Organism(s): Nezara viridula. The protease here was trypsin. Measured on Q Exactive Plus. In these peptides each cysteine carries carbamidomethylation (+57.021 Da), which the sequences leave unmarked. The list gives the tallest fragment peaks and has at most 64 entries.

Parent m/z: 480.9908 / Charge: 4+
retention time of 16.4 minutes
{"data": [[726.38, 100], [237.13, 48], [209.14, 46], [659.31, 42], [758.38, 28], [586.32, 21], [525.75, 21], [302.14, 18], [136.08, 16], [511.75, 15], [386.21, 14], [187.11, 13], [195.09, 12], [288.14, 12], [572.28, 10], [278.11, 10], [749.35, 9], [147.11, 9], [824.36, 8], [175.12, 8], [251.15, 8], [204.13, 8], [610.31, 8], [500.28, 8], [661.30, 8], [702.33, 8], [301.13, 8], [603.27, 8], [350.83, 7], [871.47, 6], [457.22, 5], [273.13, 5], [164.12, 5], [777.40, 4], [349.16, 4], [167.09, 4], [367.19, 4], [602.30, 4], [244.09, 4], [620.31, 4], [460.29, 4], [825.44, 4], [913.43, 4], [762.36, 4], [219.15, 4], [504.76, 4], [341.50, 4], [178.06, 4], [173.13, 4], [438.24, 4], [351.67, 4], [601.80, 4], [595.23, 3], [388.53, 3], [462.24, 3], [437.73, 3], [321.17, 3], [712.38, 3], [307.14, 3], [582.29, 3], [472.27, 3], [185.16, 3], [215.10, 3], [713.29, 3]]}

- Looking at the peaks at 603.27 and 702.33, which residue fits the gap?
  For a gap of 99.06, the match is valine (V), with residue mass 99.07.

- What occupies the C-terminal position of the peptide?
  Arginine, written R.

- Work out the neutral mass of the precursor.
  Using (m/z − 1.00728) × 4, the mass is 1919.934 Da.

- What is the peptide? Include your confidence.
  1) GHSSPHVPNHLVSGEGGPR [99%]

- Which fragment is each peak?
  175.12 y1 | 386.21 y4 | 572.28 y6 | 659.31 y7 | 758.38 y8 | 871.47 y9 | 504.76 y10++ | 610.31 y12++ | 195.09 b2 | 603.27 b6 | 302.14 b6++ | 702.33 b7 | 351.67 b7++ | 913.43 b9 | 457.22 b9++ | 525.75 b10++ | 350.83 b10+++ | 582.29 b11++ | 388.53 b11+++ | 601.80 y12-NH3++ | 167.09 a2 | 244.09 int(GEG) | 349.16 int(PNH) | 462.24 int(PNHL) | 602.30 y12-NH3++ isotope

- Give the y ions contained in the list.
  y1, y4, y6, y7, y8, y9, y10 and y12.

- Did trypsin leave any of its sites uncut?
  None were missed.